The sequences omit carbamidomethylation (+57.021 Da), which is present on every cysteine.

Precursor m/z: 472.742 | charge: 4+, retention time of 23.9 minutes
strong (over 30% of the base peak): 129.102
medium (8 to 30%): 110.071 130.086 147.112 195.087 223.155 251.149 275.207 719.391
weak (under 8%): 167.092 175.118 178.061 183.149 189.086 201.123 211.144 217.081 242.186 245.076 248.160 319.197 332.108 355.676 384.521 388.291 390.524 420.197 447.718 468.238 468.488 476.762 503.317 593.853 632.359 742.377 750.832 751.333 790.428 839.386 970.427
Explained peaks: 147.112 = y1 | 275.207 = y2 | 388.291 = y3 | 503.317 = y4 | 632.359 = y5 | 719.391 = y6 | 790.428 = y7 | 251.149 = b2 | 355.676 = b6(2+) | 839.386 = b7 | 420.197 = b7(2+) | 970.427 = b8 | 390.524 = b10(3+) | 750.832 = b13(2+) | 129.102 = y1-H2O | 130.086 = y1-NH3 | 223.155 = a2 | 468.238 = prec-H2O(4+) | 468.488 = prec-NH3(4+) | 189.086 = internal SE-CO | 217.081 = internal SE | 242.186 = internal LK | 245.076 = internal ED | 332.108 = internal SED | 110.071 = imm H | 751.333 = b13(2+) isotope
Best candidate: HLKSEDEMKASEDLKK (confident)
Modifications: none; Calculated monoisotopic mass: 1886.9408 Da; Matched intensity: 81%; From protein: Myoglobin (MB, P02144); Taxon: Homo sapiens; Precursor neutral mass: 1886.939 Da

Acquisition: Material from Homo sapiens was analysed. The sample: clinical group: histologically normal; time: adult; material: heart; extract: SDS-PAGE gel protein fractionation; method: gel fractionation, LTQ Orbitrap Elite; fraction: 19. Digest: trypsin. Note that fragmentation was by HCD.